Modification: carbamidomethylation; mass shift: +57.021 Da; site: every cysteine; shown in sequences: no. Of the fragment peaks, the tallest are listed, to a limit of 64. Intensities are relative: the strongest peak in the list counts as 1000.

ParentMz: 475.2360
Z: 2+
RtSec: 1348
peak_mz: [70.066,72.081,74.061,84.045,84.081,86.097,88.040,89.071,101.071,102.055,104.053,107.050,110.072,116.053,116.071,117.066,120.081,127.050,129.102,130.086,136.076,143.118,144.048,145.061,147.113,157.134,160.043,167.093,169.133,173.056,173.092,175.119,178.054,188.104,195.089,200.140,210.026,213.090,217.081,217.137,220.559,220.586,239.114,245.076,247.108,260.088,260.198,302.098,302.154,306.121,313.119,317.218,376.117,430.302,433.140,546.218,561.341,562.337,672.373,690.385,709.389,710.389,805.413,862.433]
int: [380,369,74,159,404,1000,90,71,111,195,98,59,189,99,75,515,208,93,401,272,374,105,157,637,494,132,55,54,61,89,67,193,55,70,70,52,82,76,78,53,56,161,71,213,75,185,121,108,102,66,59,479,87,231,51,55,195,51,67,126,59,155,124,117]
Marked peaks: E-H2O immonium (84.045); K-NH3 immonium (84.081); L/I immonium (86.097); D immonium (88.040); E immonium (102.055); M immonium (104.053); a2 (117.066); b2-H2O (127.050); y1-H2O (129.102); y1-NH3 (130.086); b2 (145.061); y1 (147.113); internal GD (173.056); internal DE-CO (217.081); internal DE (245.076); b3 (260.088); y2 (260.198); internal GDE (302.098); internal MIG (302.154); y3 (317.218); internal DEM (376.117); y4 (430.302); internal GDEM (433.140); y5 (561.341); y6-H2O (672.373); y6 (690.385); y7 (805.413); y8 (862.433)
Best candidate: SGDEMIGLK
Probability: 0.99
Chemical formula: C39H68N10O15S
Backbone bonds with an ion: 8 of 8
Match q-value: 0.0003
Measured neutral mass: 948.457 Da
Residues whose order the peaks leave open: none

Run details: This one is from Plasmodium falciparum D10. Conditions of this sample: strain: D10; material: asexual erythrocytic stage parasites (saponin-isolated); treatment: anti-HA immunoprecipitation; medium: RPMI1640-albumax in human erythrocytes; time: asynchronous culture; extract: anti-HA immunoprecipitate, in-gel trypsin digest. The proteins underwent trypsin digestion. Spectra were recorded on Q Exactive HF using HCD fragmentation.